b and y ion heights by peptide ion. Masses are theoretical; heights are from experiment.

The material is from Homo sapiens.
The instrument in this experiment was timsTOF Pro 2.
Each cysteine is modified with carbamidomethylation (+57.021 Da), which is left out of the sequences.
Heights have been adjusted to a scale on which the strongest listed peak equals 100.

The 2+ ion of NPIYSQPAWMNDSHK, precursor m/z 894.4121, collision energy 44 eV
mz:325.187 ab:52 b3
mz:371.204 ab:35 y3
mz:486.231 ab:38 y4
mz:488.250 ab:61 b4
mz:575.282 ab:35 b5
mz:600.274 ab:64 y5
mz:731.314 ab:25 y6
mz:800.394 ab:84 b7
mz:1085.483 ab:100 y9
mz:1300.574 ab:42 y11

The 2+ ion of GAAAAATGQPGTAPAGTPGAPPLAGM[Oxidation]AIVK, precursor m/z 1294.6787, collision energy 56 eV
mz:342.177 ab:66 b5
mz:514.262 ab:100 b7
mz:634.359 ab:72 y6
mz:699.342 ab:32 b9
mz:705.396 ab:42 y7
mz:1012.586 ab:51 y10
mz:1025.501 ab:30 b13
mz:1237.697 ab:45 y13
mz:1351.660 ab:46 b17

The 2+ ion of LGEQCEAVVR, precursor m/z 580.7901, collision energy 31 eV
mz:274.187 ab:30 y2
mz:428.214 ab:53 b4
mz:444.293 ab:54 y4
mz:573.336 ab:48 y5
mz:733.366 ab:70 y6
mz:861.425 ab:74 y7
mz:990.467 ab:100 y8
mz:1047.489 ab:45 y9

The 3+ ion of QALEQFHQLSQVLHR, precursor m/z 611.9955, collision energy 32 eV
mz:312.178 ab:47 y2
mz:313.187 ab:30 b3
mz:370.214 ab:40 y6(2+)
mz:425.262 ab:52 y3
mz:442.230 ab:25 b4
mz:490.785 ab:22 y8(2+)
mz:524.330 ab:35 y4
mz:559.315 ab:56 y9(2+)
mz:632.849 ab:42 y10(2+)
mz:652.389 ab:18 y5
mz:696.878 ab:38 y11(2+)
mz:717.357 ab:36 b6
mz:739.421 ab:63 y6
mz:761.400 ab:51 y12(2+)
mz:761.904 ab:3 b13(2+)
mz:817.942 ab:100 y13(2+)
mz:852.505 ab:91 y7
mz:853.460 ab:46 y14(2+)
mz:854.416 ab:27 b7
mz:980.564 ab:70 y8
mz:1117.623 ab:23 y9
mz:1264.691 ab:20 y10